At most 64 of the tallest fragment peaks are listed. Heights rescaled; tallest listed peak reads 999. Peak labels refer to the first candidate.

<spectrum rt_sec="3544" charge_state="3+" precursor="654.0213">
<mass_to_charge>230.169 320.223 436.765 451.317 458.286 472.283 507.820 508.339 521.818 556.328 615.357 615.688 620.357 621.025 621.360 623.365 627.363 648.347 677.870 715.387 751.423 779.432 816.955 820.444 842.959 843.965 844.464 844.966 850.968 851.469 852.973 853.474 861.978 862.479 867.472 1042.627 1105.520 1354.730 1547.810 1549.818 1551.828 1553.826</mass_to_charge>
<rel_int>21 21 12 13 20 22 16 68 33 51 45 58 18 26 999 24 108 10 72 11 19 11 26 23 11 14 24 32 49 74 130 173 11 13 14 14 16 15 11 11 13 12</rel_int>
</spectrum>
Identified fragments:
451.317,y1
508.339,y2
623.365,y3
751.423,y4
436.765,b5^2
472.283,b6^2
1042.627,b7
521.818,b7^2
820.444,y5-H3PO4
556.328,b8-H3PO4^2
620.357,b9-H3PO4^2
1354.730,b10-H3PO4
677.870,b10-H3PO4^2
621.360,parent-H3PO4^3
648.347,parent-NH3^3
Top hit: [+304.2071]-SRPLNAVS[+79.9663]QDGK[+304.2071] (very strong, 99%)
Modifications: a TMTpro tag on the N-terminus, phosphorylation on S8 and a TMTpro tag on K12 | Precursor mass error: -0.8 ppm | Matched intensity: 59% | Backbone bonds with an ion: 7 of 11 | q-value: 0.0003 | Stretches of unproven order: S1-N5

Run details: Conditions of this sample: fraction: 1. Protease for the digest: trypsin. Ion dissociation was performed by HCD.